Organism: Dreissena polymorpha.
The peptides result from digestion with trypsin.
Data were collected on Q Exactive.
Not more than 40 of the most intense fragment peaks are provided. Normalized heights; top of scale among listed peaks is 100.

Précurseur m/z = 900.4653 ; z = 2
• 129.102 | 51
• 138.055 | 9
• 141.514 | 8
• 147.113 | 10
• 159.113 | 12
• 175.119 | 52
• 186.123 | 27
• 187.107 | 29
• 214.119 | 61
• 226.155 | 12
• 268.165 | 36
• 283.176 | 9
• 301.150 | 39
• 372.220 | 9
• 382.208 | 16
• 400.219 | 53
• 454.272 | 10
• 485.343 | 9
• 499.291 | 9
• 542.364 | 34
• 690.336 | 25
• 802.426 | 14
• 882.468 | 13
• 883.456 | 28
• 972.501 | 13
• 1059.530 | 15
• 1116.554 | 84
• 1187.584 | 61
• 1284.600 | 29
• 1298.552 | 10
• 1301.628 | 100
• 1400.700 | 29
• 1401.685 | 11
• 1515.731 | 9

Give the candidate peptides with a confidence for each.
VSVNVNAGSGDEEGPKLK
ID confidence: 0.90

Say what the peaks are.
147.113 = y1+, 485.343 = y4+, 542.364 = y5+, 972.501 = y9+, 1059.530 = y10+, 1116.554 = y11+, 1187.584 = y12+, 1301.628 = y13+, 1400.700 = y14+, 187.107 = b2+, 400.219 = b4+, 499.291 = b5+, 129.102 = y1-H2O+, 1284.600 = y13-NH3+, 268.165 = b3-H2O+, 382.208 = b4-H2O+, 1298.552 = b14-NH3+, 159.113 = a2+, 186.123 = int VN-CO, 214.119 = int VN, 226.155 = int PK, 283.176 = int GPK, 301.150 = int SVN

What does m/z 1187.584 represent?
The peak at m/z 1187.584 is assigned to y12+, which represents the last 12 residues (AGSGDEEGPKLK), charge 1+.

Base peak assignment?
You are looking at y13+ at m/z 1301.628, which corresponds to the last 13 residues (NAGSGDEEGPKLK), charge 1+.